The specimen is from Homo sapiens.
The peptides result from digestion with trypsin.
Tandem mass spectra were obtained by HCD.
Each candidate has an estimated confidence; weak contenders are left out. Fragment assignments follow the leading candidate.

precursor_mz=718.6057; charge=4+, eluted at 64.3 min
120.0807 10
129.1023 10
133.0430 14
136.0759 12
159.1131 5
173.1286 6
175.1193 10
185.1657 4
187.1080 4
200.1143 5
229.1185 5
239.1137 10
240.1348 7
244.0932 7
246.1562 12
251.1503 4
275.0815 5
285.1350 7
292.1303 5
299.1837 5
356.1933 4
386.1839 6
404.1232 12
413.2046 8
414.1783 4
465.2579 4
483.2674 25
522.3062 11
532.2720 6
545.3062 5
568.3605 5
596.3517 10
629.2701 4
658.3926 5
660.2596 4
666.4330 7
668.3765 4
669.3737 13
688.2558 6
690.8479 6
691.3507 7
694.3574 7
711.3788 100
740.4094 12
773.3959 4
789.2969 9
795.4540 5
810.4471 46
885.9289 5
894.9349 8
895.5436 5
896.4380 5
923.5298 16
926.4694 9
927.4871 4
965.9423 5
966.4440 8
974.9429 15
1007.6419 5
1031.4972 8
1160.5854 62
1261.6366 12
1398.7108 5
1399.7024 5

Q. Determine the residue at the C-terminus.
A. Arginine, i.e. R.

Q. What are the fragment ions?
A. 175.1193 y1, 522.3062 y4, 669.3737 y5, 740.4094 y6, 926.4694 y8, 532.2720 y9²⁺, 1160.5854 y10, 1261.6366 y11, 894.9349 y15²⁺, 974.9429 y16²⁺, 200.1143 b1, 299.1837 b2, 483.2674 b4, 596.3517 b5, 711.3788 b6, 356.1933 b6²⁺, 810.4471 b7, 923.5298 b8, 690.8479 y12-H2O²⁺, 885.9289 y15-H2O²⁺, 965.9423 y16-H2O²⁺, 465.2579 b4-H2O, 694.3574 b6-NH3, 896.4380 b15-NH3²⁺, 568.3605 a5, 895.5436 a8, 229.1185 ID internal, 239.1137 HT internal, 244.0932 NE internal, 275.0815 C(cam)N internal, 285.1350 FH internal, 386.1839 FHT internal, 404.1232 C(cam)NE internal, 413.2046 PSID internal, 414.1783 EFH internal, 120.0807 imm. F, 133.0430 imm. C(cam), 691.3507 y12-H2O²⁺ 13C, 966.4440 y16-H2O²⁺ 13C

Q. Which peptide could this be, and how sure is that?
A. (carb)-RVPSIDVLC(cam)NEFHTPHDAAFFLSR - secure

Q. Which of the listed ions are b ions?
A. b1, b2, b4, b5, b6, b7 and b8.

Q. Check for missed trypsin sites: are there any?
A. 1, C-terminal to R1.

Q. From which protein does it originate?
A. THO complex subunit 2 (THOC2, Q8NI27), residues 796 to 819.

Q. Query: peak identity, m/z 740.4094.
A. You are looking at y6 at m/z 740.4094, which corresponds to the last 6 residues (AFFLSR), charge 1+.